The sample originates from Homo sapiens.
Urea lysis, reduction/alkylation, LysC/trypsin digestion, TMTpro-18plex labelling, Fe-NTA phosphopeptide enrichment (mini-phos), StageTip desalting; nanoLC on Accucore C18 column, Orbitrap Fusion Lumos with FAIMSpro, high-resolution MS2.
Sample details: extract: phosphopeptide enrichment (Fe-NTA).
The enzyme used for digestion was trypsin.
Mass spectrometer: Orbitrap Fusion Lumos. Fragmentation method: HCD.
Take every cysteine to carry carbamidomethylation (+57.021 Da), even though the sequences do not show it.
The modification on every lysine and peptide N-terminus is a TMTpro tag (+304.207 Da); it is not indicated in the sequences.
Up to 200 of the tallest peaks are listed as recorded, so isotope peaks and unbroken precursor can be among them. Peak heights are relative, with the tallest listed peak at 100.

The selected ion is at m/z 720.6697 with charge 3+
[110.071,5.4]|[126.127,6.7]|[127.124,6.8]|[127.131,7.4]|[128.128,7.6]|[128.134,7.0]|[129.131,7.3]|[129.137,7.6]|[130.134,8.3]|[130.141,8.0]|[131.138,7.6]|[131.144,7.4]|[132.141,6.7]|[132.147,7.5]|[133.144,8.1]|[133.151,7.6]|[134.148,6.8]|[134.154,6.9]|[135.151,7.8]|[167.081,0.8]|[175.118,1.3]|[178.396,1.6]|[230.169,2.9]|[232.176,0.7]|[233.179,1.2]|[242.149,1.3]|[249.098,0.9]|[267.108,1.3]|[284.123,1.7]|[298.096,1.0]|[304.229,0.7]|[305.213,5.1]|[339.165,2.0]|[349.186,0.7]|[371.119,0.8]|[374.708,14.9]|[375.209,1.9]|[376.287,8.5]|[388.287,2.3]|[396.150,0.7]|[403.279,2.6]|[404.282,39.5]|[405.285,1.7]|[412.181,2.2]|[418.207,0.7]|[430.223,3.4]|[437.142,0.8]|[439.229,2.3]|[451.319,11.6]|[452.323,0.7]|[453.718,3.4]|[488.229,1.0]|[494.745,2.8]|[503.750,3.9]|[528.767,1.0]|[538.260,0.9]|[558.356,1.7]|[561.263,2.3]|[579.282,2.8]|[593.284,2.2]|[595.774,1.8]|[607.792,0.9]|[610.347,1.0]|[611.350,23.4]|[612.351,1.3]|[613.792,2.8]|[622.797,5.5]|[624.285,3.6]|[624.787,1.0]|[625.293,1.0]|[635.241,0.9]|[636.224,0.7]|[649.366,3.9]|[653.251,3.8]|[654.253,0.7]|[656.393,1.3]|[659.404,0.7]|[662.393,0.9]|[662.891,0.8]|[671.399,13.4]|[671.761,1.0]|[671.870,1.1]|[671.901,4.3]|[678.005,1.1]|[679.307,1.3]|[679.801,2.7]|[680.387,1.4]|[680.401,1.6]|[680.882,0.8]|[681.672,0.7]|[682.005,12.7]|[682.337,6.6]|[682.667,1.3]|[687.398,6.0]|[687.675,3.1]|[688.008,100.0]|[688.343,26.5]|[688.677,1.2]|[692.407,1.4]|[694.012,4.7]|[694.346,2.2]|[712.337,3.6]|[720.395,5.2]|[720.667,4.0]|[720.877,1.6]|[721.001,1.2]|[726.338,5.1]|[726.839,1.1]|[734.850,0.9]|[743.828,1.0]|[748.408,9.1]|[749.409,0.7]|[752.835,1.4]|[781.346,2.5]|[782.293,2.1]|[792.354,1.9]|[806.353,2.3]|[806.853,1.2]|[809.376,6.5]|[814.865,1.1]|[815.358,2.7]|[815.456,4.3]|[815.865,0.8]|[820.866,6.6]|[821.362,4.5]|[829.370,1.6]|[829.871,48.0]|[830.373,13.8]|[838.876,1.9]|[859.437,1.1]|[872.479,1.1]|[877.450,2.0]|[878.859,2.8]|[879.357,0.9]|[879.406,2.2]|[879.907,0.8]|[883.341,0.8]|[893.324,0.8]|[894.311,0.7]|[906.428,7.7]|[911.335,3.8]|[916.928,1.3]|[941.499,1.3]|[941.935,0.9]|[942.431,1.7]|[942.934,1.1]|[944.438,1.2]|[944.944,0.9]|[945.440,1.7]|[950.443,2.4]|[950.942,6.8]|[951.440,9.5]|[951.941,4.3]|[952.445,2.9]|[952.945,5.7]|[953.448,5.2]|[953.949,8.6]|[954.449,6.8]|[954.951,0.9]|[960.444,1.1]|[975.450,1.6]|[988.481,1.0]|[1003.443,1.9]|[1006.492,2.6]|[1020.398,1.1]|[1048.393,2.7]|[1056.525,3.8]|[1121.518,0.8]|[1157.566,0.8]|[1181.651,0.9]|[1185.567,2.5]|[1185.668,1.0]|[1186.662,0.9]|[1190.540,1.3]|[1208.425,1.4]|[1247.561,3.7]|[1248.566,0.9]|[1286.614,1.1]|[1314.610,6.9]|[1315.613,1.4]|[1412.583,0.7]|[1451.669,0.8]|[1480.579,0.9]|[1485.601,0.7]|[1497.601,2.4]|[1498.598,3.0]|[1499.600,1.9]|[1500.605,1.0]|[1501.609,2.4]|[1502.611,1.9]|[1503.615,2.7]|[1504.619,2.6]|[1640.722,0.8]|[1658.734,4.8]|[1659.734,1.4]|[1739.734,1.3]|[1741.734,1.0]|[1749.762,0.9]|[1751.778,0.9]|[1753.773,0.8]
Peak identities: 451.319 is y1 +K, 611.350 is y2 +C, 748.408 is y3 +H, 374.708 is y3++, 877.450 is y4 +E, 439.229 is y4++, 1006.492 is y5 +E, 503.750 is y5++, 1121.518 is y6 +D, 561.263 is y6++, 878.859 is y12++, 404.282 is b1 +V, 558.356 is b3 +PG, 687.398 is b4 +E, 815.456 is b5 +Q, 872.479 is b6 +G, 1412.583 is b10, 859.437 is y4-H2O, 430.223 is y4-H2O++, 988.481 is y5-H2O, 494.745 is y5-H2O++, 1190.540 is y7-H3PO4, 595.774 is y7-H3PO4++, 1247.561 is y8-H3PO4, 624.285 is y8-H3PO4++, 752.835 is y10-H3PO4++, 781.346 is y11-H3PO4++, 1658.734 is y12-H3PO4, 829.871 is y12-H3PO4++, 941.499 is b7-H3PO4, 1056.525 is b8-H3PO4, 1185.567 is b9-H3PO4, 1314.610 is b10-H3PO4, 1451.669 is b11-H3PO4, 726.338 is b11-H3PO4++, 806.353 is b12-H3PO4++, 376.287 is a1, 659.404 is a4, 688.008 is precursor-H3PO4+++, 720.667 is precursor+++, 249.098 is internal EH-H2O, 267.108 is internal EH, 284.123 is internal PGE, 298.096 is internal HC, 396.150 is internal EEH, 412.181 is internal PGEQ, 110.071 is Imm-H, 305.213 is tag ion, 126.127 is reporter, 127.124 is reporter, 127.131 is reporter, 128.128 is reporter, 128.134 is reporter, 129.131 is reporter, 129.137 is reporter, 130.134 is reporter, 130.141 is reporter, 131.138 is reporter, 131.144 is reporter, 132.141 is reporter, 132.147 is reporter, 133.144 is reporter, 133.151 is reporter, 134.148 is reporter, 134.154 is reporter, 135.151 is reporter, 375.209 is y3++ isotope, 405.285 is b1 isotope, 452.323 is y1 isotope, 612.351 is y2 isotope, 624.787 is y8-H3PO4++ isotope, 625.293 is y8-H3PO4++ 2nd isotope, 688.343 is precursor-H3PO4+++ isotope, 688.677 is precursor-H3PO4+++ 2nd isotope, 721.001 is precursor+++ isotope, 726.839 is b11-H3PO4++ isotope, 749.409 is y3 isotope, 806.853 is b12-H3PO4++ isotope, 830.373 is y12-H3PO4++ isotope, 879.357 is y12++ isotope, 1248.566 is y8-H3PO4 isotope, 1315.613 is b10-H3PO4 isotope, 1659.734 is y12-H3PO4 isotope
Putative peptide: VPGEQGS(ph)DEEHCK
Probability: 99%
Calculated monoisotopic mass: 2158.9851 Da
Error: +1.0 ppm
Share of listed intensity explained: 67%
Protein's organism: Homo sapiens
Order not fixed by the main ion series: P2-G3